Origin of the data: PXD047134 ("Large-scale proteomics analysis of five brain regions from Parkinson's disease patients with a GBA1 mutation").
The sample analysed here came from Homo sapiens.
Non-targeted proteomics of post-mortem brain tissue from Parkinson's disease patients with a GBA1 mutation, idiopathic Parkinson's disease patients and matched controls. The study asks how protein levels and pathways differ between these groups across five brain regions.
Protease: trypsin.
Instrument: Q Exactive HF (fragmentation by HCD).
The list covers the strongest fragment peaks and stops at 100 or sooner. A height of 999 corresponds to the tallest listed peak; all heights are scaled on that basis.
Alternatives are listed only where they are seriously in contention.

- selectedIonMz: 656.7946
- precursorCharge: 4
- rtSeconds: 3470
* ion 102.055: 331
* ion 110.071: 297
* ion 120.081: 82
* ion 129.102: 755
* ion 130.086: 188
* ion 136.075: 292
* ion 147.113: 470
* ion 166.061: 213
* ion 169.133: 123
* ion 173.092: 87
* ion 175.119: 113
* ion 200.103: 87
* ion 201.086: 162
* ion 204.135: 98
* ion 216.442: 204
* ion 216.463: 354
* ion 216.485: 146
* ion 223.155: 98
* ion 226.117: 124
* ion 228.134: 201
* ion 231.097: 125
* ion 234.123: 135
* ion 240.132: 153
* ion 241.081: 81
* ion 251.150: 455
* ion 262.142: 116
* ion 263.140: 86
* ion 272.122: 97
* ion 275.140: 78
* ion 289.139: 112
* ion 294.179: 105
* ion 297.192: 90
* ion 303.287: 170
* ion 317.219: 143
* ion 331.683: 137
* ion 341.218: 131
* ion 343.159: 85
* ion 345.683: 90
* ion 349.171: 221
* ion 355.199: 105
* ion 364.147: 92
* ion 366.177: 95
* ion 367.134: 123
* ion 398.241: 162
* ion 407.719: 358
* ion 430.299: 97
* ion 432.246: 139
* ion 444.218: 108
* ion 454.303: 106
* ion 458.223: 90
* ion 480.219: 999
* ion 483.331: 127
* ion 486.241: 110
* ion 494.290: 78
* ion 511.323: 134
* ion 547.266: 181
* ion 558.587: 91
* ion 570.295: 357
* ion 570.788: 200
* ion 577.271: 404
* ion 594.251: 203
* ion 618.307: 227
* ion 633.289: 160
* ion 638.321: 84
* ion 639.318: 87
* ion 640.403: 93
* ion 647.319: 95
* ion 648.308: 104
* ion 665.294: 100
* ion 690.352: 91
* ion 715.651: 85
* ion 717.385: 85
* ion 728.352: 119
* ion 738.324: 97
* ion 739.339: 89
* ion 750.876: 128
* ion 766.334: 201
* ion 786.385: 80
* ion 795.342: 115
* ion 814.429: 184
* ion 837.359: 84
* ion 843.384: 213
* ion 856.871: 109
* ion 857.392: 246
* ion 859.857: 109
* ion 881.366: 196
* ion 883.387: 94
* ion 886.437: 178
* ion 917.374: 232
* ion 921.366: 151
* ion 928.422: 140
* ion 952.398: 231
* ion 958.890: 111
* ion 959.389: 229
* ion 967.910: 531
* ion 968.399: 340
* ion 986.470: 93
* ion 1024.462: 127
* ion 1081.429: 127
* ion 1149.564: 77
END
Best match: LHDNPLTDENKEHEADTANMSDK [99%]
Modifications: none
Elemental formula: C106H166N32O44S
Monoisotopic mass: 2623.1456 Da
Intensity explained: 44%
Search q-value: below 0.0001
Source protein: N-alpha-acetyltransferase 15, NatA auxiliary subunit (NAA15, Q9BXJ9)
Protein's organism: Homo sapiens
Order taken from the database: L1-H2, E12-H13
Peaks accounted for: 102.055 is imm. E; 110.071 is imm. H; 129.102 is y(1)-H2O; 130.086 is y(1)-NH3; 147.113 is y(1); 223.155 is a(2); 251.150 is b(2); 262.142 is y(2); 289.139 is b(5) 2+; 345.683 is b(6) 2+; 349.171 is y(3); 366.177 is b(3); 367.134 is internal HDN; 480.219 is b(4); 577.271 is b(5); 594.251 is y(5); 639.318 is b(11) 2+; 665.294 is y(6); 690.352 is b(6); 715.651 is b(19) 3+; 738.324 is y(13) 2+; 766.334 is y(7); 795.342 is y(14) 2+; 859.857 is y(15) 2+; 881.366 is y(8); 917.374 is y(16) 2+; 952.398 is y(9); 958.890 is y(17)-H2O 2+; 959.389 is y(17)-NH3 2+; 967.910 is y(17) 2+; 1024.462 is y(18) 2+; 1081.429 is y(10)